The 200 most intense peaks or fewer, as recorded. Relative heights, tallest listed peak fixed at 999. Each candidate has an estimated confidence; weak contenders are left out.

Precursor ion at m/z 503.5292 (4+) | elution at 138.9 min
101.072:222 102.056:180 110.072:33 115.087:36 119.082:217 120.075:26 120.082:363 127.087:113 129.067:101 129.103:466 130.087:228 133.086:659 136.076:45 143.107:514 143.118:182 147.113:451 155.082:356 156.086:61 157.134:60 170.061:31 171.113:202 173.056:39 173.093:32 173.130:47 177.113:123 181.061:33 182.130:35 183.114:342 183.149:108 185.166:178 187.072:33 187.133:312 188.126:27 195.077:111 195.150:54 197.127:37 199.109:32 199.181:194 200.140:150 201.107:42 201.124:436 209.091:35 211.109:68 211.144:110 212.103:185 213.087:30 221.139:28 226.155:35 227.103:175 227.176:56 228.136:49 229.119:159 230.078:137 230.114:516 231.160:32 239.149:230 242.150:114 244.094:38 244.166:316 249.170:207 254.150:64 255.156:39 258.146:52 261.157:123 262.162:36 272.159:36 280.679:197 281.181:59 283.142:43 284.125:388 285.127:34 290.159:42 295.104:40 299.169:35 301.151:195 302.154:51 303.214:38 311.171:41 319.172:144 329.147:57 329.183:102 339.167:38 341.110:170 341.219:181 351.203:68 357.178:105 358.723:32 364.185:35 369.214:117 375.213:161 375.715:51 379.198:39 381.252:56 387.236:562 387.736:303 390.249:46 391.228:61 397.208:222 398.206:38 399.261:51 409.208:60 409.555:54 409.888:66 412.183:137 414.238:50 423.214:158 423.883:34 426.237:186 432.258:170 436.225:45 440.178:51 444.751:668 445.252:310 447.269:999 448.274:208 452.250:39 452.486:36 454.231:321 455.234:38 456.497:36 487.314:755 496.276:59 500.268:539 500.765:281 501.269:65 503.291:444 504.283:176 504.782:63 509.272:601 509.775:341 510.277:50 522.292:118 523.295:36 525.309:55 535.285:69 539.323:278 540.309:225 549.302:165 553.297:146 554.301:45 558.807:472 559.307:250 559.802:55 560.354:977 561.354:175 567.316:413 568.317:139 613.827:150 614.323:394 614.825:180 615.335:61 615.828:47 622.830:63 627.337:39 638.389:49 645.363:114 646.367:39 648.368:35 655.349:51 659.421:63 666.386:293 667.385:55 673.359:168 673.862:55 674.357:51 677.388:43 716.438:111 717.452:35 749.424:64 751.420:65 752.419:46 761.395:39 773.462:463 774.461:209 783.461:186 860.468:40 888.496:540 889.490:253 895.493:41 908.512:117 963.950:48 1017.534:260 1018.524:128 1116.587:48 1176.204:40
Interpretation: IGPEGLVTQVEN[+0.9840]GGVLGSRK - 99%
PTMs: deamidation on N12
Bonds covered: 17 of 19
From protein: Pyruvate kinase PKLR (PKLR, P30613)
Labelled peaks: y1 147.113, y2 303.214, y3 390.249, y4 447.269, y5 560.354, y5²⁺ 280.679, y6 659.421, y7 716.438, y7²⁺ 358.723, y8 773.462, y8²⁺ 387.236, y9 888.496, y9²⁺ 444.751, y10 1017.534, y10²⁺ 509.272, y11²⁺ 558.807, y12²⁺ 622.830, y13²⁺ 673.359, b2 171.113, b4 397.208, b5 454.231, b6 567.316, b7 666.386, b9 895.493, y1-H2O 129.103, y1-NH3 130.087, y10-H2O²⁺ 500.268, y12-H2O²⁺ 613.827, b4-H2O 379.198, b5-H2O 436.225, b6-H2O 549.302, b7-H2O 648.368, b8-H2O 749.424, a2 143.118, a4 369.214, a5 426.237, a6 539.323, a7 638.389, int GP-CO 127.087, int GP 155.082, int N[+0.9840]G 173.056, int VT-CO 173.130, int VT-H2O 183.114, int EG 187.072, int PE-CO 199.109, int QV-CO 200.140, int VT 201.124, int PE-H2O 209.091, int VE-H2O 211.109, int TQ-H2O 212.103, int PE 227.103, int QV 228.136, int VE 229.119, int N[+0.9840]GG 230.078, int TQ 230.114, int LGS 258.146, int GPE 284.125, int VTQ-H2O 311.171, int N[+0.9840]GGV 329.147, int VTQ 329.183, int QVE-H2O 339.167, int QVE 357.178, int PEGLV 496.276, Imm-Q 101.072, Imm-E 102.056, int GP iso1 156.086, y5²⁺ iso1 281.181, int GPE iso1 285.127, y8²⁺ iso1 387.736, y9²⁺ iso1 445.252, y4 iso1 448.274, b5 iso1 455.234, y10-H2O²⁺ iso1 500.765, y10-H2O²⁺ iso2 501.269, y10²⁺ iso1 509.775, y10²⁺ iso2 510.277, y11²⁺ iso1 559.307, y5 iso1 561.354, b6 iso1 568.317, b7 iso1 667.385, y13²⁺ iso1 673.862, y13²⁺ iso2 674.357, y8 iso1 774.461

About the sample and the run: Sample species: Homo sapiens. The enzyme used for digestion was trypsin. Frag. method: HCD.